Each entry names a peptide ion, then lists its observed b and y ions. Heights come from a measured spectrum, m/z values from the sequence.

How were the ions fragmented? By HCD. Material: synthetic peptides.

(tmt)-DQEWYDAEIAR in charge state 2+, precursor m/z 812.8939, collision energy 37
175.119	559	y(1)
246.156	120	y(2)
345.197	460	b(1)
359.240	310	y(3)
473.256	210	b(2)
488.283	40	y(4)
559.320	999	y(5)
602.298	609	b(3)
674.347	100	y(6)
788.378	420	b(4)
837.410	120	y(7)
951.441	140	b(5)
1023.489	240	y(8)
1066.468	579	b(6)
1137.505	200	b(7)
1152.532	90	y(9)
1266.548	290	b(8)
1280.591	240	y(10)
1379.632	50	b(9)
1450.669	80	b(10)

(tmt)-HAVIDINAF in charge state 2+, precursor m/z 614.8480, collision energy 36
166.086	100	y(1)
237.123	50	y(2)
325.713	40	b(4)(2+)
367.229	130	b(1)
383.226	639	b(5)(2+)
438.266	310	b(2)
439.768	30	b(6)(2+)
496.790	20	b(7)(2+)
532.309	40	b(8)(2+)
537.335	500	b(3)
650.419	190	b(4)
765.446	999	b(5)
878.530	110	b(6)
992.573	60	b(7)

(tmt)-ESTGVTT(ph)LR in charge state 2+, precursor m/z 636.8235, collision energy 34
175.119	789	y(1)
288.203	999	y(2)
359.213	250	b(1)
446.245	110	b(2)
547.292	100	b(3)
604.314	230	b(4)
703.382	360	b(5)
804.430	90	b(6)

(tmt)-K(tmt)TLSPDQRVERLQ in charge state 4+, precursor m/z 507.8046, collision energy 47
147.076	420	y(1)
260.160	140	y(2)
294.218	190	b(1)(2+)
344.742	549	b(2)(2+)
400.741	589	y(6)(2+)
401.284	549	b(3)(2+)
416.262	250	y(3)
444.800	799	b(4)(2+)
462.282	60	b(8)(3+)
464.770	999	y(7)(2+)
493.326	20	b(5)(2+)
538.319	120	b(10)(3+)
545.304	290	y(4)
550.839	709	b(6)(2+)
570.810	30	y(9)(2+)
587.428	70	b(1)
614.869	60	b(7)(2+)
644.373	380	y(5)
670.868	20	y(11)(2+)
688.476	70	b(2)
721.392	30	y(12)(2+)
801.560	20	b(3)
888.592	30	b(4)
928.532	20	y(7)

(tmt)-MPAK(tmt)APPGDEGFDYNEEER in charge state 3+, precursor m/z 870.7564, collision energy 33
175.119	260	y(1)
304.162	270	y(2)
361.211	669	b(1)
433.204	80	y(3)
443.783	350	b(4)(2+)
458.263	20	b(2)
479.301	999	b(5)(2+)
527.828	150	b(6)(2+)
529.301	40	b(3)
604.865	60	b(8)(2+)
662.378	529	b(9)(2+)
676.290	30	y(5)
726.900	150	b(10)(2+)
755.410	70	b(11)(2+)
778.810	60	y(13)(2+)
827.337	430	y(14)(2+)
828.945	50	b(12)(2+)
839.353	420	y(6)
954.380	50	y(7)
957.596	200	b(5)
967.990	50	b(14)(2+)
1025.011	40	b(15)(2+)
1041.484	30	y(16)(2+)
1077.003	20	y(17)(2+)
1089.532	50	b(16)(2+)
1125.529	420	y(18)(2+)
1154.054	60	b(17)(2+)
1158.470	90	y(9)
1218.575	40	b(18)(2+)
1287.512	150	y(10)
1402.539	20	y(11)
1459.561	40	y(12)
1556.614	40	y(13)
1653.666	90	y(14)

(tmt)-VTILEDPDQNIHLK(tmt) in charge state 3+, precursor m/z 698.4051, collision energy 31
313.713	480	y(3)(2+)
329.239	150	b(1)
370.255	100	y(4)(2+)
376.276	500	y(1)
427.276	80	y(5)(2+)
430.286	90	b(2)
489.360	509	y(2)
491.306	190	y(6)(2+)
543.370	160	b(3)
548.819	30	y(7)(2+)
597.346	929	y(8)(2+)
626.419	719	y(3)
654.859	60	y(9)(2+)
656.454	160	b(4)
719.380	20	y(10)(2+)
739.503	120	y(4)
775.922	40	y(11)(2+)
785.497	210	b(5)
802.928	130	b(12)(2+)
832.464	30	y(12)(2+)
853.546	90	y(5)
859.470	50	b(13)(2+)
882.988	50	y(13)(2+)
900.524	999	b(6)
981.604	20	y(6)
1096.631	20	y(7)
1112.604	190	b(8)
1193.684	40	y(8)
1240.662	50	b(9)
1308.711	10	y(9)
1354.705	90	b(10)
1467.789	80	b(11)